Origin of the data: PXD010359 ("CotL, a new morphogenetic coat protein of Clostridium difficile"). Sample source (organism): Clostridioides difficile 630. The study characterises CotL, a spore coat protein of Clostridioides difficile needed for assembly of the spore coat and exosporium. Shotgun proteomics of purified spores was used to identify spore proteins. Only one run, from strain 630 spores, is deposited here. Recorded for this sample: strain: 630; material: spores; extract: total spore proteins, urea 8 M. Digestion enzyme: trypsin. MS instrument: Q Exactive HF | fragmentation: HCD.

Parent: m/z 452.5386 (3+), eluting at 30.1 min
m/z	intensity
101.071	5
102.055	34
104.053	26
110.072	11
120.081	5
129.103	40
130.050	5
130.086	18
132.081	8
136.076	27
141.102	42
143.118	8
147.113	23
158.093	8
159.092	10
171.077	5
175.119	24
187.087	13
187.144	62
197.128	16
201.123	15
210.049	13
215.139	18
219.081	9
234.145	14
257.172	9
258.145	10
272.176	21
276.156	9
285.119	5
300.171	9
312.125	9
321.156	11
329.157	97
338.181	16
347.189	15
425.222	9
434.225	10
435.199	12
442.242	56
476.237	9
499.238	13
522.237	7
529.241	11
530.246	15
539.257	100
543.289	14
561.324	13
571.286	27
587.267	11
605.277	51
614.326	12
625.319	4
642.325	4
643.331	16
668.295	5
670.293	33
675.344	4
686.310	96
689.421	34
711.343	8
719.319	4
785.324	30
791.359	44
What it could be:
1. RGDIEDMSNYR: 99%
Elemental formula: C54H86N18O21S
Precursor error: +0.3 ppm
Intensity explained: 47%
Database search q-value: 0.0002
Protein: Sporulation-specific protease (CD630_35690, Q181G9)
Organism: Clostridioides difficile
Observed mass: 1354.594 Da
Order taken from the database: R1-D3, S8-N9
Fragment assignments: 102.055 Imm-E, 104.053 Imm-M, 136.076 Imm-Y, 158.093 y1-NH3+, 175.119 y1+, 219.081 int. MS, 321.156 y2-NH3+, 329.157 b3+, 338.181 y2+, 435.199 y3-NH3+, 442.242 b4+, 539.257 y4+, 543.289 a5+, 571.286 b5+, 668.295 b6-H2O+, 670.293 y5+, 686.310 b6+, 785.324 y6+